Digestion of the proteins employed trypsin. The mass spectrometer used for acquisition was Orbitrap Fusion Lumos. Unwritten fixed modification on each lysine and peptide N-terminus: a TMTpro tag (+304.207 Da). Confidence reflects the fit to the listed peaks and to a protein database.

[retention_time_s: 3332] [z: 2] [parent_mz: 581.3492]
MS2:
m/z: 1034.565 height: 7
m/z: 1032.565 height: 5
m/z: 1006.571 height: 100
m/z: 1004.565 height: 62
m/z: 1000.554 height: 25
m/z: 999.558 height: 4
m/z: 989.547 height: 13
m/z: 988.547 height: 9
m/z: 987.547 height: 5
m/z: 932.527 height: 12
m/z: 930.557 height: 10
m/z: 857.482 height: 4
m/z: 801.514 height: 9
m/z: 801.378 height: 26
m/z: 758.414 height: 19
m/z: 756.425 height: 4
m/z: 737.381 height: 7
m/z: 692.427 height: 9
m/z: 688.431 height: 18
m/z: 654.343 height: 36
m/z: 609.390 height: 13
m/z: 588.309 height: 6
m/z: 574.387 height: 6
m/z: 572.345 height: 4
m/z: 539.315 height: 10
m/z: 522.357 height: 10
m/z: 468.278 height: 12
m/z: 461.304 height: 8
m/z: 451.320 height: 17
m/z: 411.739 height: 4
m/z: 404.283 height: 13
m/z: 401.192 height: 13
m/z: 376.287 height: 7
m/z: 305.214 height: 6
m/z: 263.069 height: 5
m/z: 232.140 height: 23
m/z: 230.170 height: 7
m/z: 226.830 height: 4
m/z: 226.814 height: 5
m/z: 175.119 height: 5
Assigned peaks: 175.119 [y1]; 232.140 [y2]; 305.214 [tag ion]; 376.287 [a1]; 404.283 [b1]; 461.304 [b2]; 572.345 [p-H2O++]; 574.387 [b3]; 588.309 [y6]; 688.431 [b5]; 758.414 [y8]; 801.514 [b6]; 930.557 [b7]
Candidate peptides:
#1 VGIGGLEGR, 99%
Monoisotopic mass: 1160.6838 Da; Mass error: +0.0 ppm; Cleavages seen: 7 of 8; Observed mass: 1160.684 Da; Residues whose order the peaks leave open: none
Apparently also in the isolation window: YADM(+15.99)LAM(+15.99)SAK (3+), giving 451.320 [y1]; 522.357 [y2]; 539.315 [b2]; 609.390 [y3]; 654.343 [b3]; 756.425 [y4]; 801.378 [b4]